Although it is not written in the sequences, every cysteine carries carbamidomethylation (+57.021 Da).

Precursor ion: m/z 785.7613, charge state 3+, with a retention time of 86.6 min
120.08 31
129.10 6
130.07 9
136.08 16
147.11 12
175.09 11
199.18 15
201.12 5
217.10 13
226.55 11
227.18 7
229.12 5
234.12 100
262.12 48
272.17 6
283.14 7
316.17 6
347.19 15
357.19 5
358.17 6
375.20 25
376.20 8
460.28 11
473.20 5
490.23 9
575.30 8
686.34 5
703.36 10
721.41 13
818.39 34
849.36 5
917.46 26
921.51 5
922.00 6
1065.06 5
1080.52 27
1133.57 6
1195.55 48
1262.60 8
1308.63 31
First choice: LLTGEWVDPITRLPNQEFVK, possible, 60%
Marked peaks: 120.08: immonium F | 199.18: a(2) | 721.41: y(12) 2+ | 147.11: y(1) | 227.18: b(2) | 129.10: y(1)-H2O | 1065.06: y(18) 2+ | 921.51: y(15) 2+

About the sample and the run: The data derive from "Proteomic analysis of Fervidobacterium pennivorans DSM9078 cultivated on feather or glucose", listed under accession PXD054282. This sample is of Fervidobacterium pennivorans DSM 9078 origin. Sample conditions: strain: DSM 9078; genome: CP003260. Proteins were cut into peptides with trypsin. The spectra were recorded on Orbitrap Exploris 480.